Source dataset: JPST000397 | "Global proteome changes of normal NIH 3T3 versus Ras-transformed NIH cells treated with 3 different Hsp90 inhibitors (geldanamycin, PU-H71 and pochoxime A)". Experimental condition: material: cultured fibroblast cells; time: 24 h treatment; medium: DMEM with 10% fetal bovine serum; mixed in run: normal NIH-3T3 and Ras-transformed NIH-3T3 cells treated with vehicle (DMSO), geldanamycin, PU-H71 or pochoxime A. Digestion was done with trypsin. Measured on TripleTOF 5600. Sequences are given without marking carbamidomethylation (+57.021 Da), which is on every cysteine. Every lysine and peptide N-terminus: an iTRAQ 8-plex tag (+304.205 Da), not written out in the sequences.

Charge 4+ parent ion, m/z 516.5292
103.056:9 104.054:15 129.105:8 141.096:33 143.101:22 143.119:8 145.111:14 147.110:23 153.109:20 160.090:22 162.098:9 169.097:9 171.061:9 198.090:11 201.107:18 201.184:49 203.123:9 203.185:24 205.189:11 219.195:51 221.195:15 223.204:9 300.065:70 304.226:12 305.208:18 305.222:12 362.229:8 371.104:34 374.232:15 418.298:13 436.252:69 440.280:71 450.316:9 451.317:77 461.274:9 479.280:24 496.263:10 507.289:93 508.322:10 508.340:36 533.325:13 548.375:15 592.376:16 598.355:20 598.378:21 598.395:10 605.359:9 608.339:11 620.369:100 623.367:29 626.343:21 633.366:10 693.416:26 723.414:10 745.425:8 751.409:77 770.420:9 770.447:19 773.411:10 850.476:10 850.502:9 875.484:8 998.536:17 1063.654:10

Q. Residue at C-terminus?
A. Lysine, written K.

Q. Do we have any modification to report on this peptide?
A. Nope.

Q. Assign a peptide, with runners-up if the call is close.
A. MAIMVQSPMFDGK
Probability: 99%

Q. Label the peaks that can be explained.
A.
104.054  immonium M
436.252  b1+
451.317  y1+
507.289  b2+
508.340  y2+
592.376  a3+
605.359  y3-H2O+
620.369  b3+
623.367  y3+
723.414  a4+
751.409  b4+
770.447  y4+
850.476  b5+
998.536  y6+

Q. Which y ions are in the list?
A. y1, y2, y3, y4 and y6.

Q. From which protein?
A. Poly [ADP-ribose] polymerase 1 (Parp1, P11103), residues 35 to 47.

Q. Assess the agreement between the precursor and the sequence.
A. Calculated m/z 516.5291 implies an error of +0.1 ppm.

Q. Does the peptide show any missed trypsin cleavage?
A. There are none.